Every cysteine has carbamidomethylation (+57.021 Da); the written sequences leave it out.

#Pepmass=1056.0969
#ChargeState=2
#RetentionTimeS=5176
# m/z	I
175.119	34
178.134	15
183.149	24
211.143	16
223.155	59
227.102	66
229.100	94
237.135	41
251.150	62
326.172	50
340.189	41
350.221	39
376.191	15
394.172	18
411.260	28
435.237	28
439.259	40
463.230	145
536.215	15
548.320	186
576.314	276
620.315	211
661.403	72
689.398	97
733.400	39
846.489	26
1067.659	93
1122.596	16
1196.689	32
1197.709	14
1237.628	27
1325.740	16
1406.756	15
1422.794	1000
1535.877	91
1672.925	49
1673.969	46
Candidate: IPEVHIPEEPILQLASGLR, very likely, 85% / IPEVHIPEEPLLQLASGLR, long shot, 10%
These differ only by I and L, which have the same mass.
Modifications: none
Molecular formula: C96H159N25O28
Calculated mass: 2110.1786 Da
Intensity explained: 82%
Bond coverage: 9 of 18
Precursor neutral mass: 2110.179 Da
Order not fixed by the main ion series: I1-P2, P10-L18
Peaks accounted for, assuming the first: 175.119 y1, 183.149 a2, 211.143 b2, 223.155 int HI-28, 227.102 int PE, 237.135 int VH, 251.150 int HI, 326.172 int PEV, 340.189 b3, 350.221 int VHI, 411.260 a4, 439.259 b4, 463.230 int PEVH, 548.320 a5, 576.314 b5, 661.403 a6, 689.398 b6, 1067.659 y10, 1196.689 y11, 1325.740 y12, 1422.794 y13, 1535.877 y14, 1672.925 y15

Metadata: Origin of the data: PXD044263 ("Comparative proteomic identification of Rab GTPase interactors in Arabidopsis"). The origin of the sample is Arabidopsis thaliana. Sample details: strain: Col-0; material: roots; treatment: naphthyl acetic acid; dose: 5 µM; time: 3 days after treatment (17 days growth); medium: 0.3x Murashige and Skoog, 1% sucrose, liquid; extract: anti-GFP co-immunoprecipitation of crosslinked microsomes. Proteolysis: trypsin. Acquisition was done on Q Exactive.